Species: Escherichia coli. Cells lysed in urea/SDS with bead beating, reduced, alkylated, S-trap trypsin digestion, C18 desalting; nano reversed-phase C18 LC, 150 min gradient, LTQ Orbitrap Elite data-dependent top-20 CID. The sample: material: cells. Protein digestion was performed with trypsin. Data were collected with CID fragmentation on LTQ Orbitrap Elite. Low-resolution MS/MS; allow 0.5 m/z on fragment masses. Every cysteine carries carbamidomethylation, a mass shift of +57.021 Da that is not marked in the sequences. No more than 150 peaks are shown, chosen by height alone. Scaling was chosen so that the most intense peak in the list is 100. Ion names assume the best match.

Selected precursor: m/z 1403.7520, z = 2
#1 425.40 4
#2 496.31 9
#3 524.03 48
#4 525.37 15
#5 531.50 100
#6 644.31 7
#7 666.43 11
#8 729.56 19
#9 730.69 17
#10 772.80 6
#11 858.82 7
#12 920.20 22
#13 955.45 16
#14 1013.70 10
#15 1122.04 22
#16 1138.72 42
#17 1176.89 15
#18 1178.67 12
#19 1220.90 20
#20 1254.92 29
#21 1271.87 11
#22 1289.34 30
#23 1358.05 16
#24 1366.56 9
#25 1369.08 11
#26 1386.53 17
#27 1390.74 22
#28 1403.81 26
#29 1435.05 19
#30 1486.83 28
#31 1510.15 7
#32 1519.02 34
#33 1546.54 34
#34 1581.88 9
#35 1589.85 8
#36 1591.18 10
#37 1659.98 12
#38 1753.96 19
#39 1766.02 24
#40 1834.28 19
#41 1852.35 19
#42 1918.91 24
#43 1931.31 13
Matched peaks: y5 531.50, y6 644.31, y8 772.80, b9 955.45, y10 1013.70, y21(2+) 1138.72, y11 1176.89, b12-NH3 or y12-H2O 1271.87, y13 1390.74, y14 1519.02, y15 1589.85, a16 1766.02, y17-H2O 1834.28, y17 1852.35
Candidate peptides: {"SAMQLPPETVYAQTLYQIGALATIAR": "high"}
Modified residues: none | Theoretical neutral mass: 2805.4735 Da | Mass error: +5.7 ppm | Explained intensity: 39% | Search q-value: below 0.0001 | Taxon: Escherichia coli | Neutral mass: 2805.489 Da | Order not shown by the fragments: S1-L5, P6-T9, V10-Y11, T14-L15, Q17-I18, G19-A20, A22-R26